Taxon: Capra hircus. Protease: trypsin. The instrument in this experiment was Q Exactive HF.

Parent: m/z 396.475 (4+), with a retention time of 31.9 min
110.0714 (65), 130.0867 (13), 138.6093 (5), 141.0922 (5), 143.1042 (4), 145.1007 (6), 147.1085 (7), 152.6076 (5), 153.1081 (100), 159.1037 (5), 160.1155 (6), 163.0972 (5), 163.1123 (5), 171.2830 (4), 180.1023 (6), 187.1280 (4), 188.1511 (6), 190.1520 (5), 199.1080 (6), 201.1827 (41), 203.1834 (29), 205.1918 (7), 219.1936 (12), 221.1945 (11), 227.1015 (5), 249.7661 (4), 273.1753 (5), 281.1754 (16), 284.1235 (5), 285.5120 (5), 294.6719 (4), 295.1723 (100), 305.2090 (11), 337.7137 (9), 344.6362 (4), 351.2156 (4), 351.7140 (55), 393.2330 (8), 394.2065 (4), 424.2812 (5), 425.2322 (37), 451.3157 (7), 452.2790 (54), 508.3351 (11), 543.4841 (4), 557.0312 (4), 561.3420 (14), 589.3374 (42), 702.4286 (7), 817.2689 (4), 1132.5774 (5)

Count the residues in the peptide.
Peptide length = 8 residues.

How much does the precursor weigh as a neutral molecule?
Neutral mass = 4 × (m/z − 1.00728) = 1581.871 Da.

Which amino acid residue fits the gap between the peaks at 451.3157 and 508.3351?
Observed 57.0194, residue mass 57.0215, matched to glycine (G).

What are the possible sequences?
(+304.21)-FHLM(+15.99)PEGK(+304.21)
Confidence in the match: 98%

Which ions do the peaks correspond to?
295.1723 b2^2+ | 110.0714 imm H | 351.7140 b3^2+ | 452.2790 b1 | 589.3374 b2 | 425.2322 b4^2+ | 561.3420 a2 | 508.3351 y2 | 305.2090 cleaved tag | 451.3157 y1 | 199.1080 internal PE-28 | 284.1235 internal PEG | 424.2812 a1 | 227.1015 internal PE | 1132.5774 b7

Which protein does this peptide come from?
Biphenyl hydrolase like (BPHL, A0A8C2SJI1), residues 309 to 316.

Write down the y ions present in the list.
y1 and y2.

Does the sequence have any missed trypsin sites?
Count: 0.

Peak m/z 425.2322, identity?
m/z 425.2322 is due to b4^2+, that is, the first 4 residues (FHLM), charge 2+.